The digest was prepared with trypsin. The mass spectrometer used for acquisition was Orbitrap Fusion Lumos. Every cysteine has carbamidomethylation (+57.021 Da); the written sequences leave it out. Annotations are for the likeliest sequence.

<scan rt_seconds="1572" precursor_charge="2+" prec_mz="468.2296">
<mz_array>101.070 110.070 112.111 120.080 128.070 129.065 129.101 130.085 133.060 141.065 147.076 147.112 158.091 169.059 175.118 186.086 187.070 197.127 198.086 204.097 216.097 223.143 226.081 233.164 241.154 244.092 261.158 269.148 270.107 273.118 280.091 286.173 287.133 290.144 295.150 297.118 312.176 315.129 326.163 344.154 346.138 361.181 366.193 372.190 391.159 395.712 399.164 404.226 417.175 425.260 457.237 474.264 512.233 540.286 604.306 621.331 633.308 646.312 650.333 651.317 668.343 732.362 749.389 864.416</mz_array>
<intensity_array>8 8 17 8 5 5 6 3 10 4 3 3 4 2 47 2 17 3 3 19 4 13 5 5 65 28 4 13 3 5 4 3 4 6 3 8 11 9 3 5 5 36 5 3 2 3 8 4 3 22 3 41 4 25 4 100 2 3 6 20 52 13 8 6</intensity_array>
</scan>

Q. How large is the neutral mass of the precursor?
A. It comes to 934.445 Da, via (m/z − 1.00728) × 2.

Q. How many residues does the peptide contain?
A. 8 residues in total.

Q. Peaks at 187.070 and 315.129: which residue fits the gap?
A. The distance between the peaks is 128.059, which fits the residue mass of glutamine (Q), 128.059.

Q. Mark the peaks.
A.
175.118: y1 +R
290.144: y2 +D
361.181: y3 +A
474.264: y4 +L
621.331: y5 +F
749.389: y6 +Q
864.416: y7 +N(+0.98)
187.070: b2 +AN(+0.98)
315.129: b3 +Q
646.312: b6 +FLA
158.091: y1-NH3
273.118: y2-NH3
344.154: y3-NH3
457.237: y4-NH3
604.306: y5-NH3
732.362: y6-NH3
366.193: y6-H2O 2+
169.059: b2-H2O
297.118: b3-H2O
287.133: a3
216.097: internal-N(+0.98)Q-CO
233.164: internal-FL-CO
244.092: internal-N(+0.98)Q
261.158: internal-FL
391.159: internal-N(+0.98)QF
101.070: imm Q
120.080: imm F

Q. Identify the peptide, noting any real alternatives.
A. AN(+0.98)QFLADR
ID confidence: 0.99

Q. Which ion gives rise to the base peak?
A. You are looking at y5 at m/z 621.331, which corresponds to the last 5 residues (FLADR), charge 1+.

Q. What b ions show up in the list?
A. b2, b3 and b6.

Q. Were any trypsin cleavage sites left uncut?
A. Count: 0.

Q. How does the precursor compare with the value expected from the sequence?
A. The error is -6.6 ppm relative to the theoretical m/z of 468.2327.